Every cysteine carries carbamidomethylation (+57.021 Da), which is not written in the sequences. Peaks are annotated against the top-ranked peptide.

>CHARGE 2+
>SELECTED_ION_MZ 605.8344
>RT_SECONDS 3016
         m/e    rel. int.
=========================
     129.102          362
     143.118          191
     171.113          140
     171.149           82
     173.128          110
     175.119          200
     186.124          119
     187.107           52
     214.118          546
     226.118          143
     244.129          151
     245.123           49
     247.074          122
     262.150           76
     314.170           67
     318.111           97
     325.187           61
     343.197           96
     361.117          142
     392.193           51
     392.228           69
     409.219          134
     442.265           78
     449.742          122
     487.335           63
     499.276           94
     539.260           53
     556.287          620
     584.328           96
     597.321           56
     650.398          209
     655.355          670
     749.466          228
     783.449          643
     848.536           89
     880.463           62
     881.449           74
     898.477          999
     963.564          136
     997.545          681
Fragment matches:
175.119: y1+
186.124: a2+
214.118: b2+
244.129: int DK
245.123: y2-NH3+
262.150: y2+
314.170: int VVD
343.197: int VDK
392.193: y3-NH3+
392.228: y6++
409.219: y3+
442.265: int VVDK
449.742: y7++
499.276: y8++
539.260: y4-NH3+
556.287: y4+
597.321: precursor-NH3++
655.355: y5+
783.449: y6+
880.463: y7-H2O+
881.449: y7-NH3+
898.477: y7+
997.545: y8+
Assignment: (+43.01)-AVVDKVFFSR
Confidence in the match: 0.99
Modifications: carbamylation on the N-terminus
Calculated mass: 1209.6506 Da
Measured neutral mass: 1209.654 Da
Order not fixed by the main ion series: A1-V2

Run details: Organism: Homo sapiens. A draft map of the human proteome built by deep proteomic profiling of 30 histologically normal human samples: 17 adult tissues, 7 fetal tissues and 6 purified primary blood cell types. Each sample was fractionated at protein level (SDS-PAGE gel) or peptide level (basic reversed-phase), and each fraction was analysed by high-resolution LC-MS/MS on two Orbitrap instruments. Conditions of this sample: clinical group: histologically normal; time: fetal; material: testis; extract: basic reversed-phase peptide fractionation; method: basic reversed-phase fractionation, LTQ Orbitrap Elite; fraction: 23. Protease: trypsin. The method of fragmentation was HCD.